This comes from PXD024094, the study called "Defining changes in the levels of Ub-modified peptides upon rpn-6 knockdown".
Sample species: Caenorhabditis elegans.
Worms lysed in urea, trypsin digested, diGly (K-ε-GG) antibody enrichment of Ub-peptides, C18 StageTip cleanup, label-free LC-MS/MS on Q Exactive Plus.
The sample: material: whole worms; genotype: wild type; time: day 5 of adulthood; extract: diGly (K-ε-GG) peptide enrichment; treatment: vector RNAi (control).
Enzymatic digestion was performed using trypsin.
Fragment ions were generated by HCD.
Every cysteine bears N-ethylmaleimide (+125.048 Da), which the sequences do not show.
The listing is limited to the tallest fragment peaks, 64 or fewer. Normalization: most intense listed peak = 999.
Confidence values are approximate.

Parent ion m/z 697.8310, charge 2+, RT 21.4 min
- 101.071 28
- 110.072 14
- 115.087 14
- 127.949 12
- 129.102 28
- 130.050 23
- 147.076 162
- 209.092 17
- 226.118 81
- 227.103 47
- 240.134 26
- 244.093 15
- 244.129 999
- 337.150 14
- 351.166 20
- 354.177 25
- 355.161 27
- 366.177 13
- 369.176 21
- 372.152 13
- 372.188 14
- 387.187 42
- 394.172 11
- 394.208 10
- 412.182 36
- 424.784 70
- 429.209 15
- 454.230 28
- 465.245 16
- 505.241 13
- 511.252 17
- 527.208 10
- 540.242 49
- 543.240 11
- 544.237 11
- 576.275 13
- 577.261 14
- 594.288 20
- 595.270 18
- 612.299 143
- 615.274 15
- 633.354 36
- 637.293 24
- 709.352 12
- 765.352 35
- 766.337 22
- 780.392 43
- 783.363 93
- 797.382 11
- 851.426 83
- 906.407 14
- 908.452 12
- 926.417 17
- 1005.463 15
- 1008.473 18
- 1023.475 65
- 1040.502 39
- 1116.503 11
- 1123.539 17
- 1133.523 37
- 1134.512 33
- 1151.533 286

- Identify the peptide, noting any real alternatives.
  KEEPQPAAGDQPQ
Estimated confidence: near certain, 99%

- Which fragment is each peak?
  y(2) at 244.129, b(11) at 1151.533, y(1) at 147.076, b(5) at 612.299, y(8) at 783.363, b(8) at 851.426, y(2)-H2O at 226.118, b(10) at 1023.475, internal-PAAGDQ at 540.242, y(2)-NH3 at 227.103, b(7) at 780.392, b(3) at 387.187, b(11)-H2O at 1133.523, internal-PAAGD at 412.182, y(8)-H2O at 765.352, b(11)-NH3 at 1134.512, immonium Q at 101.071, y(3)-NH3 at 355.161, b(2)-H2O at 240.134, y(3)-H2O at 354.177, y(1)-NH3 at 130.050, y(8)-NH3 at 766.337, b(3)-H2O at 369.176, b(5)-H2O at 594.288, b(5)-NH3 at 595.270, y(10) at 1008.473, a(11) at 1123.539, internal-PQPAA at 465.245, b(10)-H2O at 1005.463, y(6) at 615.274, internal-DQ at 244.093, y(3) at 372.188, b(11)^2 at 576.275, internal-AGDQ at 372.152, b(9) at 908.452, b(6) at 709.352, y(5) at 544.237, y(5)-NH3 at 527.208, internal-PQPA at 394.208

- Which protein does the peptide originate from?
  Heat shock protein 110 (hsp-110, Q05036), residues 755 to 767.

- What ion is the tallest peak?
  Assignment for m/z 244.129: y(2), i.e. the last 2 residues (PQ), charge 1+.